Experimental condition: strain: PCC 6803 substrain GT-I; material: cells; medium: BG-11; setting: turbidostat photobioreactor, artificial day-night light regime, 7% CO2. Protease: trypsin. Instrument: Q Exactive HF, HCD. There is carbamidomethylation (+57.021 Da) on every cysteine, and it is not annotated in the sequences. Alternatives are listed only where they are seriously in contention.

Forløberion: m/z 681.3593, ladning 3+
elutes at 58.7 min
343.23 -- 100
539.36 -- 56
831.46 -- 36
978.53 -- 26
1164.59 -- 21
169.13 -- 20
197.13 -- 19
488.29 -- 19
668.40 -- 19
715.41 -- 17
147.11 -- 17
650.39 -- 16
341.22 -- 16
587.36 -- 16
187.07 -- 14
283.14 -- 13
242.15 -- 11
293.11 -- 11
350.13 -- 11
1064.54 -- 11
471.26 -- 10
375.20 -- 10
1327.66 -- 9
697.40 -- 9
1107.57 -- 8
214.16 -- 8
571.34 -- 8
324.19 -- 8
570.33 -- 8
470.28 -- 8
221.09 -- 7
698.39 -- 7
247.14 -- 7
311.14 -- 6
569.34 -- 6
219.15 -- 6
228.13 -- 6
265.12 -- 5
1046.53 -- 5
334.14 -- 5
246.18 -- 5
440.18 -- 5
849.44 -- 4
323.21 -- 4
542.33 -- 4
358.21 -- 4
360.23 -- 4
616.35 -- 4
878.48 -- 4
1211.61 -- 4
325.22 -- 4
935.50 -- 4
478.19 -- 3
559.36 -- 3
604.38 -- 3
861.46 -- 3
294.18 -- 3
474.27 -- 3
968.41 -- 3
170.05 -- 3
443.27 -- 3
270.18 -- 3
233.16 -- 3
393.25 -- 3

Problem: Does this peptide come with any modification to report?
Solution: No, there is none to report.

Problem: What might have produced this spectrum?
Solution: QLVFVQYGEFYEPVPVK [0.99]

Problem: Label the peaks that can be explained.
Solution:
y1: 147.11
y2: 246.18
y3: 343.23
y5: 539.36
y5^2: 270.18
y6: 668.40
y7: 831.46
y8: 978.53
y9: 1107.57
y10: 1164.59
y11: 1327.66
b2: 242.15
b3: 341.22
b4: 488.29
b5: 587.36
b6: 715.41
b7: 878.48
b8: 935.50
b9: 1064.54
b10: 1211.61
y3-18: 325.22
y6-18: 650.39
b3-18: 323.21
b3-17: 324.19
b4-18: 470.28
b4-17: 471.26
b5-18: 569.34
b5-17: 570.33
b6-18: 697.40
b6-17: 698.39
b7-17: 861.46
b9-18: 1046.53
a2: 214.16
a5: 559.36
PV-28 internal: 169.13
GE internal: 187.07
PV internal: 197.13
VF-28 internal: 219.15
YG internal: 221.09
VQ internal: 228.13
VF internal: 247.14
YE-28 internal: 265.12
FY-28 internal: 283.14
YE internal: 293.11
PVP internal: 294.18
FY internal: 311.14
GEF internal: 334.14
YGE internal: 350.13
LVF internal: 360.23
FVQ internal: 375.20
PVPV internal: 393.25
EFY internal: 440.18
VFVQ internal: 474.27
QYGE internal: 478.19